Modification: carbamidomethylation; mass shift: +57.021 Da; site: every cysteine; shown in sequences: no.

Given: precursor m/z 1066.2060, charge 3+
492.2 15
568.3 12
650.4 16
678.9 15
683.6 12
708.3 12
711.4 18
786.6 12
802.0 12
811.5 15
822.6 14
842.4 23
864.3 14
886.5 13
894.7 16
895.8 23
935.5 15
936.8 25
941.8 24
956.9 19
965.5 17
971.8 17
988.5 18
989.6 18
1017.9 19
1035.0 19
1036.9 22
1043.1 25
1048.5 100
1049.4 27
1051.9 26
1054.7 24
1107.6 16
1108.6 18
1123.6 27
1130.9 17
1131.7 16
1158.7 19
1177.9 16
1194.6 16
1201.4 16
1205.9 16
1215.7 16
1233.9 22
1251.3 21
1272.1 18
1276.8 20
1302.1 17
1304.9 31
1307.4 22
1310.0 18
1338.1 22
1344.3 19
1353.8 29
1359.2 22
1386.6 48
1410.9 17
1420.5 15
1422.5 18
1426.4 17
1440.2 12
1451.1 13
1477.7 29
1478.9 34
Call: no reliable match
Neutral mass: 3195.596 Da

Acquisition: organism=Staphylococcus aureus subsp. aureus str. Newman. Conditions of this sample: strain: Newman; material: cells; medium: chemically defined medium without methionine; treatment: methionine addition after methionine deprivation; dose: 10 mM methionine. Digested with trypsin. Fragments were measured at unit resolution, so match them within 0.5 m/z.